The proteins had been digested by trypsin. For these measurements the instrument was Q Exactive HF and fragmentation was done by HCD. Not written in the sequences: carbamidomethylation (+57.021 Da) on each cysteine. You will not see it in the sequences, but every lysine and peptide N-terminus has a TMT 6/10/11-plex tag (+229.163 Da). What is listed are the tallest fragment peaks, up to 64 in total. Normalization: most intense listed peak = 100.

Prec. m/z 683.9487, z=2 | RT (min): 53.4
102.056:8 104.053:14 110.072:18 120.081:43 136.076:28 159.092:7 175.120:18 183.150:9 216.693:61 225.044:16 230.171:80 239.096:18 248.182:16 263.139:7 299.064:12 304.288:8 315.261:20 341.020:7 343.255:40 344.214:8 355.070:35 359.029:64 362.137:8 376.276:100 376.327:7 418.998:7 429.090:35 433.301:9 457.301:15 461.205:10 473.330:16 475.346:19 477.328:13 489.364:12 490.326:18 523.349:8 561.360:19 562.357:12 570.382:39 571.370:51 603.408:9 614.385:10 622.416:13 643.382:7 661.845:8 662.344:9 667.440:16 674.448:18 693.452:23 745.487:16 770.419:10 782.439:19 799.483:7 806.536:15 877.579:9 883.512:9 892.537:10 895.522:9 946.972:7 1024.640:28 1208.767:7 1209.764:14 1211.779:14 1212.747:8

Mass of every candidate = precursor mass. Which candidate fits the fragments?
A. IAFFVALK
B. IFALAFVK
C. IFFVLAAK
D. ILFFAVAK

Best fit: B
Matches (b and y ions) = 6 for A, 12 for B, 5 for C and 4 for D.

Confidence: 99%
Annotated peaks: immonium F 120.081 | cleaved tag 230.171 | a1 315.261 | b1 343.255 | y1 376.276 | y2 475.346 | b2 490.326 | b3 561.360 | y3 622.416 | b4 674.448 | y4 693.452 | b5 745.487 | y5 806.536 | y6 877.579 | y7 1024.640